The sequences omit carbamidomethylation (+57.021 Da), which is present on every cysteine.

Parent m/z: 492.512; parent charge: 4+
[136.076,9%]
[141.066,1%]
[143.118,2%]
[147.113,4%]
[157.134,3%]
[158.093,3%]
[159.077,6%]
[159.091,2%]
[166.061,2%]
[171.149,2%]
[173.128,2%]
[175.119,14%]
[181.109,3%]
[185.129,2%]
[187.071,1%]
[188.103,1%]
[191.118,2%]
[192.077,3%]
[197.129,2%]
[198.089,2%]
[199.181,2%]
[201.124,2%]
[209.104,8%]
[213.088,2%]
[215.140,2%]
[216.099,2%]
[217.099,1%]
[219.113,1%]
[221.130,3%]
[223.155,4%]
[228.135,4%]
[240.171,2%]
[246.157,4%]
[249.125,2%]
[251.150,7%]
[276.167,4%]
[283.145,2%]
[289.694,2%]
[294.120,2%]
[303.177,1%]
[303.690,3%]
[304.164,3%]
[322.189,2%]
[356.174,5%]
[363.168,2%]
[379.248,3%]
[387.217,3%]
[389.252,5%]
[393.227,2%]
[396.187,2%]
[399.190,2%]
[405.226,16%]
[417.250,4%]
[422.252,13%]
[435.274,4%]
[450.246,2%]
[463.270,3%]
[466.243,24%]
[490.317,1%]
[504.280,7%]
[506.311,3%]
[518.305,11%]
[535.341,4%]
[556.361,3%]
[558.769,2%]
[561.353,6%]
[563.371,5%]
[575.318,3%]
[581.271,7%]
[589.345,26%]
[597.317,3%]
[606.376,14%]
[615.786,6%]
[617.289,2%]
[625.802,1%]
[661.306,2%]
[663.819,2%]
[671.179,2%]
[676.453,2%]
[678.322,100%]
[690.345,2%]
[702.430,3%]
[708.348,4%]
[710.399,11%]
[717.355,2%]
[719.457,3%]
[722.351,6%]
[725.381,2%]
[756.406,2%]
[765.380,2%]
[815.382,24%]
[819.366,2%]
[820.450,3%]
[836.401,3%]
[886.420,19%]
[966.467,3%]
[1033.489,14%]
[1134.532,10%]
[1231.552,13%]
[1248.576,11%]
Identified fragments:
y(1) +R	175.119
y(2) +A	246.157
y(4) +GY	466.243
y(5) +D	581.271
y(6) +P	678.322
y(7) +H	815.382
y(8) +A	886.420
y(9) +F	1033.489
y(10) +T	1134.532
y(11) +N	1248.576
b(3) +K(carb)LH	422.252
b(4) +I	535.341
b(5) +A	606.376
b(5)++	303.690
b(6) +I	719.457
b(7)++ +N	417.250
y(1)-NH3	158.093
y(7)-H2O++	399.190
y(10)-H2O++	558.769
y(11)-NH3	1231.552
y(11)-H2O++	615.786
y(13)-NH3++	708.348
b(3)-NH3	405.226
b(4)-NH3	518.305
b(5)-NH3	589.345
b(6)-NH3	702.430
int IA-CO	157.134
int AH-CO	181.109
int IA	185.129
int NT-CO	188.103
int FA-CO	191.118
int NT-H2O	198.089
int AH	209.104
int PD	213.088
int NT	216.099
int FA	219.113
int TF-CO	221.130
int LH-CO	223.155
int IN	228.135
int TF	249.125
int LH	251.150
int HIA	322.189
int FAH	356.174
int NTF	363.168
int LHIA	435.274
immonium Y	136.076
ID: K(carb)LHIAINTFAHPDGYAR
Chance of being right: 45%
Other possibilities: (carb)-KLHIAINTFAHPDGYAR - 45%
Positional isomers that this scan does not fully resolve.
Precursor neutral mass: 1966.019 Da

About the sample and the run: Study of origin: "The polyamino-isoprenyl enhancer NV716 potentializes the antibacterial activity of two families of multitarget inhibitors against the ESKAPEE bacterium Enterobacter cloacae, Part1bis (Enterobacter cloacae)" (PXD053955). The sample comes from Enterobacter cloacae. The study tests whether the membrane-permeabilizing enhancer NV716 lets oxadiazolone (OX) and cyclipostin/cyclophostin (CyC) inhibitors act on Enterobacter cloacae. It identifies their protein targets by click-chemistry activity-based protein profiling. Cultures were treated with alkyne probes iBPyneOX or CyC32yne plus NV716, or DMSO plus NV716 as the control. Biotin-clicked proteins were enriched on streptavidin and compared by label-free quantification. Experimental condition: strain: ATCC 23355; material: cell lysate; extract: streptavidin enrichment of click-labelled proteins. Peptides were generated by digestion with trypsin. Note that the instrument was Q Exactive Plus. Where isotope peaks gave a fragment's charge, it was converted to its singly charged m/z.